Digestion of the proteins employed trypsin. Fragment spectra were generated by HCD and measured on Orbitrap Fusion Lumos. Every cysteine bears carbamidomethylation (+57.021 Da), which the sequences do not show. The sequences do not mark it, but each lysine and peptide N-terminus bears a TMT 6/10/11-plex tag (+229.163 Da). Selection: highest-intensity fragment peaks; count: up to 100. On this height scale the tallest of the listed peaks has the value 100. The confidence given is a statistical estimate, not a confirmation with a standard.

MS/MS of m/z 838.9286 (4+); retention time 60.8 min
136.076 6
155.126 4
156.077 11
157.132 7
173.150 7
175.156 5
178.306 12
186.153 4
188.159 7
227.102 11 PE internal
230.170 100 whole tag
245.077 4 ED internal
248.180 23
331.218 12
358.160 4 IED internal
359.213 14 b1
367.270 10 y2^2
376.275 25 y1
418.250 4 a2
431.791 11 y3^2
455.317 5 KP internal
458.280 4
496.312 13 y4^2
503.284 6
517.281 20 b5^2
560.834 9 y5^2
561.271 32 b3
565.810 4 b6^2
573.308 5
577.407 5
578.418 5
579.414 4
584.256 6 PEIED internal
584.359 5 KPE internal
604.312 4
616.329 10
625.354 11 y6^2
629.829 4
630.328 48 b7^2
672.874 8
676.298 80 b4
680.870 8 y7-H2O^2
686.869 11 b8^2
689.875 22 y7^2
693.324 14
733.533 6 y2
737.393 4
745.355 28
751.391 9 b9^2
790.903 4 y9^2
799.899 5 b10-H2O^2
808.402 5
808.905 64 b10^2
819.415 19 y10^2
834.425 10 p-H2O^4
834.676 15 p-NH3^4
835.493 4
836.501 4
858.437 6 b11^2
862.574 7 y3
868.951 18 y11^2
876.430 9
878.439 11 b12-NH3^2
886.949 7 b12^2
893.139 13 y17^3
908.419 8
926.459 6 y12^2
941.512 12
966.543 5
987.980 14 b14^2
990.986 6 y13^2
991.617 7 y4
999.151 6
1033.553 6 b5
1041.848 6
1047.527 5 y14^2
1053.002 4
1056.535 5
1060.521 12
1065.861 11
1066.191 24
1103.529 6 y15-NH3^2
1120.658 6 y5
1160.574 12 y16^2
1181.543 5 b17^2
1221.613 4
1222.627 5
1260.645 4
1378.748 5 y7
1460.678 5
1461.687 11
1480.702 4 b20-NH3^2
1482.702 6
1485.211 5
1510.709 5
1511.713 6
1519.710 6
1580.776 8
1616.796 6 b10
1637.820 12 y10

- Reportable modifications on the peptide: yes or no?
  Nope.

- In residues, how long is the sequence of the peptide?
  It contains 21 residues.

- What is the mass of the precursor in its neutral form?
  From (m/z − 1.00728) × 4 we get 3351.685 Da.

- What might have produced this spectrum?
  ESDDKPEIEDVGSDEEEEEKK
Reliability: secure
Could also be: n/a

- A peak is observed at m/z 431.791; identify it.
  m/z 431.791 is labelled y3^2, which refers to the last 3 residues (EKK), charge 2+.

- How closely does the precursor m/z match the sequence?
  m/z (calc) = 838.9289; error = -0.3 ppm.

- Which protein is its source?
  Heat shock protein HSP 90-alpha (Hsp90aa1, P07901), residues 251 to 271.

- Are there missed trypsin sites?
  No cut occurred after K20, so the count is 1.